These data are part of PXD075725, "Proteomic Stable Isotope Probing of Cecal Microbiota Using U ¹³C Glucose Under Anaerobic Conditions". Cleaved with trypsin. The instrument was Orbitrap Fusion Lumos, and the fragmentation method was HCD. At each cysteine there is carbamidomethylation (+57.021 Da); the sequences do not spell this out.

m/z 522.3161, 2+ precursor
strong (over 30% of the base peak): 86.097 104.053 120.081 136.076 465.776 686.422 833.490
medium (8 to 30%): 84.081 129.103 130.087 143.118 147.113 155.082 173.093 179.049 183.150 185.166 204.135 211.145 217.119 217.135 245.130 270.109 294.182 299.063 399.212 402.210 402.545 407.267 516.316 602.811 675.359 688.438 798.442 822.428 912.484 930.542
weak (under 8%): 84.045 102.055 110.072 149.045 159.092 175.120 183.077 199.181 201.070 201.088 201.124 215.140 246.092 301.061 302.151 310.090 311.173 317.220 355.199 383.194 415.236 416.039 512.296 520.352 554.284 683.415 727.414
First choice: IPFGIAQIGK 99%
Modifications: none
Elemental formula: C50H82N12O12
Share of listed intensity explained: 51%
Bonds covered: 8 of 9
Measured neutral mass: 1042.618 Da
Ion assignments: imm(Q-NH3) (84.045), imm(K-NH3) (84.081), imm(L/I) (86.097), imm(F) (120.081), y1-H2O (129.103), y1-NH3 (130.087), y1 (147.113), a2 (183.150), y2 (204.135), b2 (211.145), int. PF-CO (217.135), int. PF (245.130), int. PFG (302.151), y3 (317.220), b4 (415.236), y9 2+ (465.776), y5 (516.316), y7 (686.422), b7 (727.414), y8 (833.490), y9 (930.542)
Looks chimeric with: EAYPGDIFYLHSR (3+), giving y1 (175.120), b2 (201.088), y3 (399.212), y4 (512.296), y5 (675.359), y6 (822.428)